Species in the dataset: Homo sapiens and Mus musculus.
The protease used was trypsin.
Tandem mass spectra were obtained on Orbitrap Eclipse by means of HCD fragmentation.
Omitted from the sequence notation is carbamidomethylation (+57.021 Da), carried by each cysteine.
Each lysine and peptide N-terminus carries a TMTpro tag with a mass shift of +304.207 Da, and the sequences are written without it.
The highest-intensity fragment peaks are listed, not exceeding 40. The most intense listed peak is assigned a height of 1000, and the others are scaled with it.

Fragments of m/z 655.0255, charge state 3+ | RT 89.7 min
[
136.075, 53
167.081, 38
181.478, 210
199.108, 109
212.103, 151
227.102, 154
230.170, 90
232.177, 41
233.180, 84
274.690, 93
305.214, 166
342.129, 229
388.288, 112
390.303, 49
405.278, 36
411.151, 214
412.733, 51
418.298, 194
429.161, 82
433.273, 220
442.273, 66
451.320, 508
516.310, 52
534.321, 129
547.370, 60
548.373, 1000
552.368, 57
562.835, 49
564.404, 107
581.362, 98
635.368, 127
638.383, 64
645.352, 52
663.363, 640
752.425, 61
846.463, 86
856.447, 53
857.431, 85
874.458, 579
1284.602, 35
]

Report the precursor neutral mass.
The expression (m/z − 1.00728) × 3 evaluates to 1962.055 Da.

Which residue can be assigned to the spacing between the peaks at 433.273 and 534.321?
A difference of 101.048 is observed; it matches threonine (T), residue mass 101.048.

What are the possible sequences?
QTEPNPEDSLPK
Match confidence: 99%
Other contenders: none found

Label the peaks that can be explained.
199.108,EP-CO internal
212.103,PN internal
227.102,EP internal
274.690,y(2)(2+)
305.214,intact tag
342.129,PED internal
405.278,a(1)
429.161,PEDS internal
433.273,b(1)
451.320,y(1)
516.310,b(2)-H2O
534.321,b(2)
548.373,y(2)
635.368,a(3)
645.352,b(3)-H2O
663.363,b(3)
846.463,a(5)
856.447,b(5)-H2O
857.431,b(5)-NH3
874.458,b(5)
1284.602,b(9)-H2O

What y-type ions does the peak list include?
y1 and y2.

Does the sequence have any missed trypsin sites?
Missed cleavages: none.

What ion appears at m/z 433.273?
That peak, m/z 433.273, is b(1): the first residue (Q), charge 1+.

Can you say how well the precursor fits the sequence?
The m/z calculates to 655.0258, so the error is -0.4 ppm.